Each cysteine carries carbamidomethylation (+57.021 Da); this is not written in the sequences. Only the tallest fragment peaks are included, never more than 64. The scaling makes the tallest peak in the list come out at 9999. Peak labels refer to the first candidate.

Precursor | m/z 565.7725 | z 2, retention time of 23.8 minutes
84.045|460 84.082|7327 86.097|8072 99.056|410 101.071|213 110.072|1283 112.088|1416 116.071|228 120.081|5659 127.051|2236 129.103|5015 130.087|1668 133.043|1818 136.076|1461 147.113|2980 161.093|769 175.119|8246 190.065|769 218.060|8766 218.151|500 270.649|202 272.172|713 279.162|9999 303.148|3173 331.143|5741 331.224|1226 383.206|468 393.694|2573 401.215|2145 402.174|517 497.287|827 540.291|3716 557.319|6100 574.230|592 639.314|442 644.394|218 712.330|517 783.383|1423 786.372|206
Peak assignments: 84.05 = immonium E-18, 86.10 = immonium L/I, 112.09 = immonium R-17, 133.04 = a1, 175.12 = y1, 190.07 = a2, 218.06 = b2, 303.15 = a3, 331.14 = b3, 331.22 = y2, 383.21 = int. PER, 402.17 = b4, 540.29 = y4-17, 557.32 = y4, 574.23 = b6, 712.33 = y6-17, 783.38 = y7-17
Peptide call: CGIAGDPERR (very strong)
Calculated mass: 1129.5298 Da
Intensity explained: 53%
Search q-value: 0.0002
Precursor neutral mass: 1129.530 Da
Residues whose order the peaks leave open: C1-G2, G5-D6, P7-E8

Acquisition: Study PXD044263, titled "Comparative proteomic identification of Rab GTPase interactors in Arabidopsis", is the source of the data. The sample was prepared from Arabidopsis thaliana. Sample details: strain: Col-0; material: roots; treatment: naphthyl acetic acid; dose: 5 µM; time: 3 days after treatment (17 days growth); medium: 0.3x Murashige and Skoog, 1% sucrose, liquid; extract: anti-GFP co-immunoprecipitation of crosslinked microsomes. Digestion protease: trypsin. Data acquired on Q Exactive.